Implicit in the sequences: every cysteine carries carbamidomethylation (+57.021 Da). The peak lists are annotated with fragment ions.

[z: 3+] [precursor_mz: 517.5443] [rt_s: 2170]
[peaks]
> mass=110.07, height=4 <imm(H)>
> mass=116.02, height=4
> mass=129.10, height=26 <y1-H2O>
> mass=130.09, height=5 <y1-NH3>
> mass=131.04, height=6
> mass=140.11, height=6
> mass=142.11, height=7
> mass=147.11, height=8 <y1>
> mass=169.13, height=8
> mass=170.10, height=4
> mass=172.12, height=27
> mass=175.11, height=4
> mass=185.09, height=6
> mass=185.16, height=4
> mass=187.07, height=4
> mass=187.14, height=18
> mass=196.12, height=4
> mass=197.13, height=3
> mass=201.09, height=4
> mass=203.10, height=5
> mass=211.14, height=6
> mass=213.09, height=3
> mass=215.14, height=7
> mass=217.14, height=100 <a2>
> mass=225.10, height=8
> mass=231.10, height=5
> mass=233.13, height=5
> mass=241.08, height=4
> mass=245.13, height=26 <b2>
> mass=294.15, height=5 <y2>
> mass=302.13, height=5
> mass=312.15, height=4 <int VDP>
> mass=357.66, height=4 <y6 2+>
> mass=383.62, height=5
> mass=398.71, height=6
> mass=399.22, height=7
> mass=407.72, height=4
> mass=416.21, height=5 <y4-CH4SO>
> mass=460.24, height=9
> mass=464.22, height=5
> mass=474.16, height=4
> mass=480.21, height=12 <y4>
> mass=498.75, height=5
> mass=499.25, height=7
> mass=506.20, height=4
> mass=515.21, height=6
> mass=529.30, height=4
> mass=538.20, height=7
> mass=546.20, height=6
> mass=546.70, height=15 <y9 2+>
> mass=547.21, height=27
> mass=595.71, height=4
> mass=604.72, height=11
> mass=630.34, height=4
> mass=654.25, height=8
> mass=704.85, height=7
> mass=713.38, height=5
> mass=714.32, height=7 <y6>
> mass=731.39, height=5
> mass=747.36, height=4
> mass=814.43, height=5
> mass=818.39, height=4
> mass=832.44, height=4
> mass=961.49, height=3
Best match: MIVDPVEPHGEM(ox)K + an iron(III) ion in place of three protons (+52.911 Da) (site open) (confidence 90%)
Protein: Transcription intermediary factor 1-beta (TRIM28, Q13263)
Species: Homo sapiens
Measured neutral mass: 1549.611 Da

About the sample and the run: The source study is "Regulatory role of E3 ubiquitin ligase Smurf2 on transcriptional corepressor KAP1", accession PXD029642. The sample was obtained from Homo sapiens. Sample details: strain: HEK293T; material: cells; genotype: FLAG-KAP1 overexpression. Proteins were digested with trypsin. These are HCD spectra acquired on Q Exactive.